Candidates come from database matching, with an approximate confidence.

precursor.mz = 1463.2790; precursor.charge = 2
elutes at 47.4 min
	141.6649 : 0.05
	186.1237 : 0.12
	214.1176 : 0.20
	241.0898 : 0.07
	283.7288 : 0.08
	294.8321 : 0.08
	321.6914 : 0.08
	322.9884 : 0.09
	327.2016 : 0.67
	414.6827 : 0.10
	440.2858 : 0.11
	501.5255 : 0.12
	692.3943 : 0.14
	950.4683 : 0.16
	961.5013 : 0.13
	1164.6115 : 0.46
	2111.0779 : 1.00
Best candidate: NVLIFDLGGGTFDVSLLTIEEGIFEVK
Assignment confidence: high, 90%
PTMs: none; Calculated monoisotopic mass: 2924.5423 Da; Matched intensity: 77%; Backbone bonds with an ion: 6 of 26; Residues whose order the peaks leave open: N1-V2, F5-L7, G8-L17, T18-E21, G22-K27
Interpreted peaks:
y6 692.3943
y10 1164.6115
y20 2111.0779
b2 214.1176
b3 327.2016
b4 440.2858
y17-H2O^2 961.5013
a2 186.1237

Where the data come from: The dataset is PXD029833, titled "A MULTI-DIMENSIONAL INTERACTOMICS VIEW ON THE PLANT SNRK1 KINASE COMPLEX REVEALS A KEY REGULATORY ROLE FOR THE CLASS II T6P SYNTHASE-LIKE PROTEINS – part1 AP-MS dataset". The sample under study is from Arabidopsis thaliana. Proteins were proteolysed with trypsin.